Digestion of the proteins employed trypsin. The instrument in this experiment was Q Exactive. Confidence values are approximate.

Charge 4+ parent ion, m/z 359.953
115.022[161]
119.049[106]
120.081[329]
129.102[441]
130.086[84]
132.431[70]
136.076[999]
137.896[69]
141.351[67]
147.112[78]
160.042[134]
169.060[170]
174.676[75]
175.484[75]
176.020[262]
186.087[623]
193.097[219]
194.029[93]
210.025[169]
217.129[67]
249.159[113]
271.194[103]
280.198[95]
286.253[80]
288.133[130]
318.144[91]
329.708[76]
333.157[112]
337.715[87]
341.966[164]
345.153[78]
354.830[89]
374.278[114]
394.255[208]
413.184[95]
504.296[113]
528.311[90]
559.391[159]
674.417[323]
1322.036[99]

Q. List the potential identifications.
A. GQFPGYLDGKKVK 0.99

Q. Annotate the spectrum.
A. 136.076 [imm(Y)] | 186.087 [b2] | 129.102 [y1-H2O] | 120.081 [imm(F)] | 674.417 [y6] | 394.255 [y7 2+] | 169.060 [b2-NH3] | 559.391 [y5] | 374.278 [y3] | 504.296 [y9 2+] | 333.157 [b3] | 413.184 [b4-NH3] | 280.198 [y5 2+] | 318.144 [int. PGY] | 337.715 [y6 2+] | 130.086 [y1-NH3] | 147.112 [y1]